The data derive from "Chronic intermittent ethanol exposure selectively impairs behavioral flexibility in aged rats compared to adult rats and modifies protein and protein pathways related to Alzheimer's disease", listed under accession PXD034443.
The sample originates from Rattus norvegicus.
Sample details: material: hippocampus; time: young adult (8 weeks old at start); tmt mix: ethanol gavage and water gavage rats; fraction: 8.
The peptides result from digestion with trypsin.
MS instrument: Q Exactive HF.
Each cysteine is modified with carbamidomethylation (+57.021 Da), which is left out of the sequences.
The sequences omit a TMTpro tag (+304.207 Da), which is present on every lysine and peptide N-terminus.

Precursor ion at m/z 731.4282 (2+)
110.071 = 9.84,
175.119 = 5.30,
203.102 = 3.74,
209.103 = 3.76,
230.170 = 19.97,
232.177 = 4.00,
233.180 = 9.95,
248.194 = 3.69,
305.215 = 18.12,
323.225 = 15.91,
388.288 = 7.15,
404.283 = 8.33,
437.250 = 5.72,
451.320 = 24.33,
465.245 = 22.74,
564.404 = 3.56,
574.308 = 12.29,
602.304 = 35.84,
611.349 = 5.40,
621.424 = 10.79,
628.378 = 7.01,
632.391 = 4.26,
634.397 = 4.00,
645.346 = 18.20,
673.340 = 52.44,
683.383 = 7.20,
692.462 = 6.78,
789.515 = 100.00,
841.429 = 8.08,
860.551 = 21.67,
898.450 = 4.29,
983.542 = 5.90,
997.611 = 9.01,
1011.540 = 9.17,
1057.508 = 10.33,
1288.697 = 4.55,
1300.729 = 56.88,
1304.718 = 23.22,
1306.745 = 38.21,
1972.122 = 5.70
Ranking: {"CHAPAGLK": "99%"}
Modifications: only the fixed ones
Chemical formula: C52[13C]14H110N14[15N]4O16S
Precursor error: -0.0 ppm
Explained intensity: 61%
Bonds covered: 7 of 7
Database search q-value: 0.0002
Order not fixed by the main ion series: none
Ion assignments: 110.071 -> H immonium, 209.103 -> int HA, 305.215 -> intact tag, 437.250 -> a1, 451.320 -> y1, 465.245 -> b1, 564.404 -> y2, 574.308 -> a2, 602.304 -> b2, 621.424 -> y3, 645.346 -> a3, 673.340 -> b3, 692.462 -> y4, 789.515 -> y5, 841.429 -> b5, 860.551 -> y6, 898.450 -> b6, 983.542 -> a7, 997.611 -> y7, 1011.540 -> b7